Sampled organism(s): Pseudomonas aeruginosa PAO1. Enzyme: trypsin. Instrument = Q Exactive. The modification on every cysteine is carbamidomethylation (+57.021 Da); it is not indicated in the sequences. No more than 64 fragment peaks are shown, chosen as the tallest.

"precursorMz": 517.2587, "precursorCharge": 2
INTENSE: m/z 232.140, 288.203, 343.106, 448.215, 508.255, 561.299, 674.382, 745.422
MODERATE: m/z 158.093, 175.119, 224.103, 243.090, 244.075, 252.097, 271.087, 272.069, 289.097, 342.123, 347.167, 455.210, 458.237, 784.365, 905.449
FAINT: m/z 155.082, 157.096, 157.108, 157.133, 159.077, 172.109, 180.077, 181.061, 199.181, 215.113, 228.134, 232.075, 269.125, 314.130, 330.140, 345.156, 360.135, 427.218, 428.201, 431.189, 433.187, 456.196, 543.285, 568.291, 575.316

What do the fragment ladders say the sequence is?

The neutral mass of the precursor (m/z 517.2587, 2+) is 1032.503 Da.

The y series goes from the C-terminus, and its starting value is water plus a proton (19.018):
y1 175.119: +156.101 = R
y2 232.140: +57.021 = G
y3 347.167: +115.027 = D
y4 448.215: +101.048 = T
y5 561.299: +113.084 = L/I
y6 674.382: +113.083 = L/I
y7 745.422: +71.040 = A
y8 905.449: +160.027 = C(+57.02)
Between the last y ion and the whole peptide (MH+): 128.06 = Q

b ladder from the N-terminus, baseline proton = 1.007:
b2 289.097: +288.090 = a gap that fits C(+57.02) + Q (order open)
b3 360.135: +71.038 = A

Spectrum assigned to QCALLTDGR (calc. 1032.502 Da). The ladders do not distinguish L from I.

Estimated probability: 99%
Annotated peaks: 175.119 -> y1, 232.140 -> y2, 347.167 -> y3, 448.215 -> y4, 561.299 -> y5, 674.382 -> y6, 745.422 -> y7, 905.449 -> y8, 289.097 -> b2, 360.135 -> b3, 157.108 -> y1-H2O, 158.093 -> y1-NH3, 215.113 -> y2-NH3, 330.140 -> y3-NH3, 431.189 -> y4-NH3, 543.285 -> y5-H2O, 271.087 -> b2-H2O, 272.069 -> b2-NH3, 342.123 -> b3-H2O, 343.106 -> b3-NH3, 455.210 -> b4-H2O, 456.196 -> b4-NH3, 568.291 -> b5-H2O, 784.365 -> b7-H2O, 508.255 -> prec-H2O++, 232.075 -> internal CA, 345.156 -> internal CAL